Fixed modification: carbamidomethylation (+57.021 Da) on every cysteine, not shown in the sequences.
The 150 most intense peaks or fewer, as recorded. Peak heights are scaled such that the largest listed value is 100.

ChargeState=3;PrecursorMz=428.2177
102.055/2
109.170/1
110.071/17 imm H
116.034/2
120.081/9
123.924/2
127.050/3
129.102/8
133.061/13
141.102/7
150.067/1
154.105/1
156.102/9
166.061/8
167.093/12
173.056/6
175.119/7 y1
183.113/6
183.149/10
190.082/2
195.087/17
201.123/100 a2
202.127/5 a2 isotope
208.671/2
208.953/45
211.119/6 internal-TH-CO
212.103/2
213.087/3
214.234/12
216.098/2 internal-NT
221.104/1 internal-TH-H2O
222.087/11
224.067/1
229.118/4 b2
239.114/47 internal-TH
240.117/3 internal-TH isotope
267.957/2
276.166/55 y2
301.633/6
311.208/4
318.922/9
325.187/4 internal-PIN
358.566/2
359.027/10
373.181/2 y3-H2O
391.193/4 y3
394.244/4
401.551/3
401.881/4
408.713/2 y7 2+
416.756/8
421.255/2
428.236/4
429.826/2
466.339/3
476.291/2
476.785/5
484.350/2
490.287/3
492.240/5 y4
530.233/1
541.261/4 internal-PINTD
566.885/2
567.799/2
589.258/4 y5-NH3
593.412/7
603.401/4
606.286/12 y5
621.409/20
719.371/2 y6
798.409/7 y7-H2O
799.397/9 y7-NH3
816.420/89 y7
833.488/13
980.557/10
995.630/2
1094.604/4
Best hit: DITHPINTDTR
Assignment confidence: confident
Other contenders: nothing close
Mods: none
Monoisotopic mass: 1281.6313 Da
Precursor mass error: -0.0 ppm
Cleavages seen: 8 of 10
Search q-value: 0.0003
Measured neutral mass: 1281.631 Da
Order not shown by the fragments: D1-I2, T3-H4

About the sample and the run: Digestion protease: trypsin. Source instrument: Q Exactive HF-X. Where isotope peaks gave a fragment's charge, it was converted to its singly charged m/z.